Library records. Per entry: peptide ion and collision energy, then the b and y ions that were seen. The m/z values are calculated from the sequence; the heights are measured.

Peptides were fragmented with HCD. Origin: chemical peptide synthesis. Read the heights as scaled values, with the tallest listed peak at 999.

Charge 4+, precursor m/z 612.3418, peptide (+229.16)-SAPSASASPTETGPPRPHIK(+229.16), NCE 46
313.71	20	y3^2
317.20	290	b1
362.24	50	y4^2
376.28	350	y1
388.24	999	b2
440.29	10	y5^2
485.29	40	b3
488.82	80	y6^2
489.36	180	y2
537.34	210	y7^2
565.85	320	y8^2
572.32	589	b4
616.38	430	y9^2
626.42	60	y3
643.36	490	b5
680.90	210	y10^2
723.47	360	y4
730.39	360	b6
731.42	330	y11^2
779.95	230	y12^2
801.43	160	b7
823.46	30	y13^2
888.46	110	b8
1130.70	20	y8

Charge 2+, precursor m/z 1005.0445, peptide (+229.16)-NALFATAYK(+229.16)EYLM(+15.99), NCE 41
166.05	50	y1
279.14	30	y2
344.21	709	b1
415.25	999	b2
528.33	769	b3
675.40	390	b4
719.93	150	b9^2
746.44	260	b5
784.45	220	b10^2
847.49	190	b6
865.98	60	b11^2
918.52	130	b7
1081.59	70	b8

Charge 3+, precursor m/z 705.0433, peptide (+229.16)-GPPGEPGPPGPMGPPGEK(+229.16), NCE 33
287.19	80	b1
330.20	140	y4^2
376.28	170	y1
378.73	509	y5^2
384.24	70	b2
407.24	50	y6^2
505.32	70	y2
521.28	100	y8^2
538.32	170	b4
549.79	30	y9^2
562.34	110	y3
598.32	100	y10^2
646.85	789	y11^2
659.39	470	y4
667.36	999	b5
675.36	40	y12^2
723.88	180	y13^2
756.45	470	y5
764.41	40	b6
813.47	360	y6
821.44	519	b7
918.49	40	b8
944.51	60	y7
1041.56	160	y8
1072.56	140	b10
1098.58	90	y9
1195.63	200	y10
1300.66	30	b12
1357.68	60	b13

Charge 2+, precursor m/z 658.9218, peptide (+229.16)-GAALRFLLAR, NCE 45
175.12	999	y1
246.16	140	y2
287.19	200	b1
349.73	190	b5^2
358.23	300	b2
359.24	120	y3
423.26	50	b6^2
429.27	579	b3
444.79	10	y7^2
472.32	90	y4
479.81	70	b7^2
480.31	40	y8^2
536.35	50	b8^2
542.35	320	b4
571.87	30	b9^2
619.39	180	y5
698.45	100	b5
775.49	20	y6
845.52	40	b6
888.58	40	y7
958.60	90	b7
959.61	50	y8
1071.69	80	b8

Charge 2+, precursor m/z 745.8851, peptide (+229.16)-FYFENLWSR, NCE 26
175.12	569	y1
262.15	150	y2
377.24	999	b1
448.23	150	y3
540.30	470	b2
561.31	120	y4
675.36	869	y5
687.37	260	b3
804.40	170	y6
816.41	849	b4
930.46	410	b5
951.47	490	y7
1043.54	919	b6
1114.53	969	y8
1229.62	340	b7
1316.65	350	b8

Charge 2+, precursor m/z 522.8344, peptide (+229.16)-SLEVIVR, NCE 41
175.12	999	y1
274.19	60	y2
317.20	120	b1
387.27	50	y3
430.29	150	b2
486.34	170	y4
559.33	749	b3
615.38	80	y5
658.40	769	b4
728.47	80	y6
771.48	250	b5

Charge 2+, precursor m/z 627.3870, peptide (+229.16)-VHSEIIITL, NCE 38
132.10	30	y1
233.15	210	y2
329.24	50	b1
341.69	999	b4^2
346.23	10	y3
398.23	879	b5^2
454.77	80	b6^2
466.30	100	b2
553.33	50	b3
682.37	430	b4
795.46	380	b5
908.54	180	b6
1021.62	20	b7

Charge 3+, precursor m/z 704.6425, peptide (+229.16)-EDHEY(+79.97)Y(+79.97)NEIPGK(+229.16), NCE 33
265.68	130	y3^2
322.22	10	y4^2
359.21	10	b1
370.67	40	b4^2
376.28	100	y1
433.30	90	y2
474.24	30	b2
492.19	70	b5^2
530.35	999	y3
611.30	40	b3
613.70	180	b6^2
643.43	50	y4
670.73	390	b7^2
735.25	739	b8^2
740.34	40	b4
791.79	40	b9^2
983.37	20	b5
1469.49	20	b8

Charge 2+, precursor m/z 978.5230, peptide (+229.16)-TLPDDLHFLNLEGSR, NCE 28
175.12	180	y1
262.15	20	y2
319.17	360	y3
331.22	999	b1
444.30	989	b2
448.22	60	y4
511.28	210	b7^2
561.30	90	y5
584.81	100	b8^2
641.36	40	b9^2
656.38	340	b4
675.34	100	y6
698.38	90	b10^2
754.92	50	b11^2
756.88	100	y13^2
771.41	759	b5
788.43	190	y7
813.42	50	y14^2
819.44	60	b12^2
884.49	220	b6
891.47	40	b14^2
935.49	290	y8
1021.55	200	b7
1072.55	250	y9
1168.62	160	b8
1185.64	769	y10
1281.70	50	b9
1300.66	470	y11
1395.75	60	b10
1415.69	70	y12
1512.74	849	y13
1625.83	160	y14
1637.87	60	b12
1781.93	50	b14

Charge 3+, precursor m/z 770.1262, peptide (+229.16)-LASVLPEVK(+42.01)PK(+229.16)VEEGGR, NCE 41
175.12	210	y1
289.16	300	y3
343.25	480	b1
414.29	440	b2
418.20	250	y4
501.32	899	b3
547.25	60	y5
550.82	240	y8^2
600.39	939	b4
635.87	90	y9^2
646.32	110	y6
685.40	70	y10^2
713.48	999	b5
798.45	390	y12^2
939.57	270	b7
1038.64	80	b8
1100.63	470	y8
1270.73	90	y9
1369.80	80	y10
1595.90	210	y12

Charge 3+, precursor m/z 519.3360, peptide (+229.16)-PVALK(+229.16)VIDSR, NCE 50
175.12	210	y1
262.15	999	y2
377.18	20	y3
426.29	120	b2
484.34	130	b5^2
490.26	20	y4
497.33	160	b3
533.87	20	b6^2
589.33	20	y5
610.41	70	b4
647.93	10	b8^2
1130.71	10	y8

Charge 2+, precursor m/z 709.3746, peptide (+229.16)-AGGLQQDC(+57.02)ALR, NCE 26
175.12	330	y1
288.20	40	y2
301.21	220	b1
358.23	70	b2
359.24	30	y3
415.25	50	b3
502.25	30	y8^2
519.27	999	y4
528.33	100	b4
634.30	50	y5
656.39	140	b5
762.36	60	y6
784.45	90	b6
890.41	90	y7
899.48	909	b7
1003.50	40	y8
1059.51	50	b8
1060.52	70	y9
1117.54	270	y10
1130.55	160	b9
1243.63	230	b10